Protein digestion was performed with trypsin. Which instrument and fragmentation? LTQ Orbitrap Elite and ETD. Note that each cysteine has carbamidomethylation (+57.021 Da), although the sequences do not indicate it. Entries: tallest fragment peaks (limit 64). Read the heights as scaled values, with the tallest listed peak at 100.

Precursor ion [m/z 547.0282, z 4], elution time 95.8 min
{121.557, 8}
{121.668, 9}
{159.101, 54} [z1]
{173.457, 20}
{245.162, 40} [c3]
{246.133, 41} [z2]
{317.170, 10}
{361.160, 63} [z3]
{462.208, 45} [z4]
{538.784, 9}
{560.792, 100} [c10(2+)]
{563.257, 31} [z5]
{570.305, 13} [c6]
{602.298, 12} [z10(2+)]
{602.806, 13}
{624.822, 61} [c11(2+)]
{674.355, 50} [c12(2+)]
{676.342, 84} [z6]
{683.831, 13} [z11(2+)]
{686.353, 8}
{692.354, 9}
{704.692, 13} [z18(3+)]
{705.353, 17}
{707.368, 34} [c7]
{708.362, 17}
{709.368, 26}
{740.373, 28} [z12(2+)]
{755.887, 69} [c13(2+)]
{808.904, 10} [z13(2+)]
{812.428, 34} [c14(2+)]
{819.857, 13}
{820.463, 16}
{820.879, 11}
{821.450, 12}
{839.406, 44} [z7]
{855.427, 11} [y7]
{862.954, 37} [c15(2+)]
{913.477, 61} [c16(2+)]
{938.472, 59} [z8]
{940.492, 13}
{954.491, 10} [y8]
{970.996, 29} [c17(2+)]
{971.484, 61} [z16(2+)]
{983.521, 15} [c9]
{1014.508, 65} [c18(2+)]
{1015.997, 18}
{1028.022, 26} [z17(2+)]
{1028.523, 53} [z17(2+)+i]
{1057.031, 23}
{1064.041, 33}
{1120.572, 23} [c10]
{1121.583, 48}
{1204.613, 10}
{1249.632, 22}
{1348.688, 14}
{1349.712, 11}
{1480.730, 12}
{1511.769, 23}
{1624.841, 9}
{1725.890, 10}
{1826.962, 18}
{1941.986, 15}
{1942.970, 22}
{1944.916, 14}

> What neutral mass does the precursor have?
2184.084 Da, the result of (m/z minus 1.00728) times 4.

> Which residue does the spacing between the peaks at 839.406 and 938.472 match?
The difference is 99.066, which corresponds to valine (V), residue mass 99.068.

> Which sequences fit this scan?
GGLMPPHLYHQVYLTTDSR
Estimated probability: 99%

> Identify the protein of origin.
Protocadherin gamma-C3 (Pcdhgc3, Q91XX1), residues 749 to 767.

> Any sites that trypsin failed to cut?
No site was missed.

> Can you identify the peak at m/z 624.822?
The ion observed at m/z 624.822 is c11(2+). It represents the first 11 residues (GGLMPPHLYHQ), charge 2+.

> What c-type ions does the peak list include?
c3, c6, c7, c9, c10, c11, c12, c13, c14, c15, c16, c17 and c18.